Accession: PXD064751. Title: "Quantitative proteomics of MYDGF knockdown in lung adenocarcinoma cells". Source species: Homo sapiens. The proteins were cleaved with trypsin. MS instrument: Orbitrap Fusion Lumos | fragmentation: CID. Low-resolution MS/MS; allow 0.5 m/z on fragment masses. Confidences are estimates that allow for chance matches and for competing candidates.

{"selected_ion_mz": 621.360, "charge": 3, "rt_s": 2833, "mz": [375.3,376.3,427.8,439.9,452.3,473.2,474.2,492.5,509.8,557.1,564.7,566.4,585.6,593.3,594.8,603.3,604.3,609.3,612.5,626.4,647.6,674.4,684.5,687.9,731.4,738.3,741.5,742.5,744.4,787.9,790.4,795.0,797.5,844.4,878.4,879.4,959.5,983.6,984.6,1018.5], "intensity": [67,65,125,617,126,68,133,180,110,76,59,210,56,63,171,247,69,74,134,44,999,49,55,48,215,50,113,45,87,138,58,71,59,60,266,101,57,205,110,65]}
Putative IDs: {"(+229.16)-FATQLIDLGADISLR": "90%"}
Molecular formula: C81[13C]4H141N20[15N]O25
Calculated monoisotopic mass: 1861.0512 Da
Matched intensity: 32%
Bonds covered: 10 of 14
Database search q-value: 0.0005
Protein: CAP-Gly domain-containing linker protein 4 (CLIP4, Q8N3C7)
Protein positions: 131-145
Organism: Homo sapiens
Precursor neutral mass: 1861.058 Da
Residues the ladder does not order: F1-Q4, L14-R15
Marked peaks:
375.3: y3+
452.3: b6++
509.8: b7++
566.4: b8++
593.3: y11++
594.8: b9++
603.3: y5+
604.3: y5+ M+1
674.4: y6+
687.9: b11++
731.4: y7+
744.4: b12++
787.9: b13++
790.4: b5+
959.5: y9+
1018.5: b7+